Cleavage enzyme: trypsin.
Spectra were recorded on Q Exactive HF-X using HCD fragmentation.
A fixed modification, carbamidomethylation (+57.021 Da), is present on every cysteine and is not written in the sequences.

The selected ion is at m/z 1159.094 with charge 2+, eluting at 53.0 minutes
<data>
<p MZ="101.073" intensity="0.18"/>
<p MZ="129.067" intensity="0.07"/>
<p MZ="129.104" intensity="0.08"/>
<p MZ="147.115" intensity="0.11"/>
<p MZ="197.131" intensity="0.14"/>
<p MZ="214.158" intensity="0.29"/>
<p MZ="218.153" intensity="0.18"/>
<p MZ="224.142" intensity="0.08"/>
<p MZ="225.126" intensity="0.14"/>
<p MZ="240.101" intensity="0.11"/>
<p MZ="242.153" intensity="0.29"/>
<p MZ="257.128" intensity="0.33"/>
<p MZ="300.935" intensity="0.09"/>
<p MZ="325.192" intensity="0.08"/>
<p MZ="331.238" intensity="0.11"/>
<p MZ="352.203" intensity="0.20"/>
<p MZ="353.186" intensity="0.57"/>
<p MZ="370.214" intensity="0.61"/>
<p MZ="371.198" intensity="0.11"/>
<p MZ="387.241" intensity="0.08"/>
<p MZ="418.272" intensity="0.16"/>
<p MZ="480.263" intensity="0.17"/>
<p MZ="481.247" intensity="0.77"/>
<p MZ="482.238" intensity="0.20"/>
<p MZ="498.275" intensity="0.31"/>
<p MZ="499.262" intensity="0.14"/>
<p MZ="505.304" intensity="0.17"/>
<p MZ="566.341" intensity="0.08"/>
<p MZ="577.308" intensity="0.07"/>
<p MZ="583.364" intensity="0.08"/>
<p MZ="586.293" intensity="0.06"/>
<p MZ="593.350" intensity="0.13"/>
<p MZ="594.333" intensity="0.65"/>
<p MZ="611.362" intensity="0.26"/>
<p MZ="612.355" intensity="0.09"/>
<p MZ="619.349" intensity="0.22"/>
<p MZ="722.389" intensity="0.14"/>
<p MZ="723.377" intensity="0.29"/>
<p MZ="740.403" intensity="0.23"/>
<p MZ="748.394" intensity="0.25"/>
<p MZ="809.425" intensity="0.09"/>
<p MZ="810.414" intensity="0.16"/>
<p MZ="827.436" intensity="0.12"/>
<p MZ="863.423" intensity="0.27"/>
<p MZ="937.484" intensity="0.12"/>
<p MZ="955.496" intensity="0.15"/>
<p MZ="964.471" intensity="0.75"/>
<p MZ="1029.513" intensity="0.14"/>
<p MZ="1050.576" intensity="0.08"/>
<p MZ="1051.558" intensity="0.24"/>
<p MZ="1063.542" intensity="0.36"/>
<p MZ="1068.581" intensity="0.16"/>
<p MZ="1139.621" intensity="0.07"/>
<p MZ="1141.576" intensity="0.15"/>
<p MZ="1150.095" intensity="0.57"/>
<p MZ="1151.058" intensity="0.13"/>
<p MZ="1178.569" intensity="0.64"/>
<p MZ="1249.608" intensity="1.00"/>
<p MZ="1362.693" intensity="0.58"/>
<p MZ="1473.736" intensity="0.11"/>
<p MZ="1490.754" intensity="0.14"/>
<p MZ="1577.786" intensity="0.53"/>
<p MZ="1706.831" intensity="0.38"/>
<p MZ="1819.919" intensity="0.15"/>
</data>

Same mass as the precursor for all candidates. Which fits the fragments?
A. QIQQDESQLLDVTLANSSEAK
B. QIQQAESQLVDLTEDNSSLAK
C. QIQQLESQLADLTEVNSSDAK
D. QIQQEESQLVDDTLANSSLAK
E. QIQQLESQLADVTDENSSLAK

Candidate E.

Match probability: 0.99
Fragment assignments: 101.073 (a1), 129.104 (y1-H2O), 147.115 (y1), 214.158 (a2), 218.153 (y2), 224.142 (b2-H2O), 225.126 (b2-NH3), 242.153 (b2), 257.128 (internal-QQ), 331.238 (y3), 352.203 (b3-H2O), 353.186 (b3-NH3), 370.214 (b3), 371.198 (internal-QLE), 418.272 (y4), 480.263 (b4-H2O), 481.247 (b4-NH3), 498.275 (b4), 505.304 (y5), 583.364 (a5), 593.350 (b5-H2O), 594.333 (b5-NH3), 611.362 (b5), 619.349 (y6), 722.389 (b6-H2O), 723.377 (b6-NH3), 740.403 (b6), 748.394 (y7), 809.425 (b7-H2O), 810.414 (b7-NH3), 827.436 (b7), 863.423 (y8), 937.484 (b8-H2O), 955.496 (b8), 964.471 (y9), 1029.513 (y19-H2O(2+)), 1050.576 (b9-H2O), 1051.558 (b9-NH3), 1063.542 (y10), 1068.581 (b9), 1139.621 (b10), 1150.095 (precursor-H2O(2+)), 1178.569 (y11), 1249.608 (y12), 1362.693 (y13), 1473.736 (y14-NH3), 1490.754 (y14), 1577.786 (y15), 1706.831 (y16), 1819.919 (y17)